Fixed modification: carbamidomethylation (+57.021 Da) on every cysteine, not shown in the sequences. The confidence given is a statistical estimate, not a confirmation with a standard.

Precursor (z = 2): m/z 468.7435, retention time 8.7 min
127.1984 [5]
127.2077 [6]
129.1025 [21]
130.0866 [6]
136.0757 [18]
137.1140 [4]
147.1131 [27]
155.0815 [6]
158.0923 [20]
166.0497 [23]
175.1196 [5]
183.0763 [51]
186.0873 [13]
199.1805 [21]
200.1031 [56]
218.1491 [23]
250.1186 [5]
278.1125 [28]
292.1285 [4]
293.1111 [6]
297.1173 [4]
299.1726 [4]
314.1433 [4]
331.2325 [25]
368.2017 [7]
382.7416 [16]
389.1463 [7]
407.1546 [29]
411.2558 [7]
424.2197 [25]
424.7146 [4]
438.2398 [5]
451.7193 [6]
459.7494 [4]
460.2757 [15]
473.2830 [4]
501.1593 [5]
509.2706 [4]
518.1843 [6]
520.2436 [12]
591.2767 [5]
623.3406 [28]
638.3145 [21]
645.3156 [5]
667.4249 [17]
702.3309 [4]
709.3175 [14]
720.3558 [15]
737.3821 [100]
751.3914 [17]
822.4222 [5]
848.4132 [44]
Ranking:
  AQNYELAK - secure
Chemical formula: C41H65N11O14 | Mass error: +1.3 ppm | Bonds covered: 6 of 7 | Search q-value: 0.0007 | Residues the ladder does not order: A1-Q2
Annotated peaks: 129.1025 is y1-H2O, 130.0866 is y1-NH3, 136.0757 is imm(Y), 147.1131 is y1, 183.0763 is b2-NH3, 200.1031 is b2, 218.1491 is y2, 250.1186 is int NY-CO, 278.1125 is int NY, 293.1111 is int YE, 297.1173 is b3-NH3, 314.1433 is b3, 331.2325 is y3, 389.1463 is int NYE-H2O, 407.1546 is int NYE, 424.2197 is y7-H2O^2, 424.7146 is y7-NH3^2, 460.2757 is y4, 623.3406 is y5, 720.3558 is y6-NH3, 737.3821 is y6, 848.4132 is y7-NH3

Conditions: Peptides were produced with trypsin as the protease. The peptide ions were fragmented by HCD.